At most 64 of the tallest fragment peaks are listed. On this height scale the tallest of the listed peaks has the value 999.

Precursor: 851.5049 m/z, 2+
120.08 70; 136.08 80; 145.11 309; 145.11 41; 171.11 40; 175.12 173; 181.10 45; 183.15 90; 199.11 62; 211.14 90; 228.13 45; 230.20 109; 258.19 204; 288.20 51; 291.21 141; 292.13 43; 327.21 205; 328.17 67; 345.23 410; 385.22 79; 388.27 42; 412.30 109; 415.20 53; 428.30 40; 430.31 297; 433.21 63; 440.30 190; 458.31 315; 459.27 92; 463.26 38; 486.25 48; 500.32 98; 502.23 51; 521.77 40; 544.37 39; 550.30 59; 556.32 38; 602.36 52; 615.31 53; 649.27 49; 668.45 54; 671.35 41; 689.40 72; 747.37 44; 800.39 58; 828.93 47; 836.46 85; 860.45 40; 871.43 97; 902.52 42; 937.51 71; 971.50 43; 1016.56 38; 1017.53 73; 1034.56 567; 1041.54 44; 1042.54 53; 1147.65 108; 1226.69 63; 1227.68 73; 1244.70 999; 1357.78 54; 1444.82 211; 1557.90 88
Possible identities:
#1 (itraq4)-ISLPLPTFSSLNLR: 99%
Molecular formula: C76[13C]3H132N19[15N]O21; Mass error: +0.3 ppm; Matched intensity: 75%; Bond coverage: 11 of 13; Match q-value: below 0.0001; Protein match: Vimentin (Vim, P20152); Residues: 411-424; Organism: Mus musculus; Measured neutral mass: 1700.995 Da
Peak annotations:
- y1, 175.12
- y2, 288.20
- y5, 602.36
- y6, 689.40
- y7, 836.46
- y8, 937.51
- y9, 1034.56
- y10, 1147.65
- y11, 1244.70
- y12, 1357.78
- y13, 1444.82
- b1, 258.19
- b2, 345.23
- b3, 458.31
- b5, 668.45
- y3-NH3, 385.22
- y9-H2O, 1016.56
- y9-NH3, 1017.53
- y11-H2O, 1226.69
- y11-NH3, 1227.68
- b2-H2O, 327.21
- b3-H2O, 440.30
- a1, 230.20
- a3, 430.31
- PT-CO internal, 171.11
- PT-H2O internal, 181.10
- LP-CO internal, 183.15
- PT internal, 199.11
- LP internal, 211.14
- LN internal, 228.13
- PTFS internal, 433.21
- Imm-F, 120.08
- tag ion, 145.11

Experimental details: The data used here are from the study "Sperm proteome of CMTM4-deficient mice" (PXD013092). Sampled organism(s): Mus musculus. The sample: material: sperm; itraq mix: Cmtm4 knockout and wild type. Cleaved with trypsin. Measurements were performed with Q Exactive as the instrument.